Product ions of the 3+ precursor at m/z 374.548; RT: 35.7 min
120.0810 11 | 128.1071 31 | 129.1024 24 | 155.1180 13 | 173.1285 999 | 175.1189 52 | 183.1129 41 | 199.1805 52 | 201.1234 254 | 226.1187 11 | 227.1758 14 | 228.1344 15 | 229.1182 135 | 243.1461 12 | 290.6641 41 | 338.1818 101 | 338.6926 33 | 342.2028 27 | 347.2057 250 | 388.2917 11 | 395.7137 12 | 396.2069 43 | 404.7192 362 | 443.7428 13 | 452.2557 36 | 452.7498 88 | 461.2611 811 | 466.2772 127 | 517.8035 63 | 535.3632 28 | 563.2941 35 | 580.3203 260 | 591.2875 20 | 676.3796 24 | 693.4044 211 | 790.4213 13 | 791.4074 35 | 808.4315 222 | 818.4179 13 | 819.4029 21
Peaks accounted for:
175.1189: y1
338.1818: y2
466.2772: y3
580.3203: y4
290.6641: y4(2+)
693.4044: y5
347.2057: y5(2+)
808.4315: y6
404.7192: y6(2+)
461.2611: y7(2+)
517.8035: y8(2+)
201.1234: b2
563.2941: y4-NH3
676.3796: y5-NH3
338.6926: y5-NH3(2+)
790.4213: y6-H2O
791.4074: y6-NH3
395.7137: y6-H2O(2+)
396.2069: y6-NH3(2+)
452.2557: y7-H2O(2+)
452.7498: y7-NH3(2+)
183.1129: b2-H2O
173.1285: a2
199.1805: LL-CO internal
227.1758: LL internal
228.1344: LN internal
229.1182: LD internal
243.1461: NK internal
342.2028: LLD internal
Suggested sequence: SLLDLNKYR, secure
Modifications: none | Elemental formula: C50H84N14O15 | Calculated mass: 1120.6241 Da | Intensity explained: 96% | Bond coverage: 8 of 8 | Stretches of unproven order: none

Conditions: Spectra were acquired by HCD fragmentation. Source: synthetic peptides.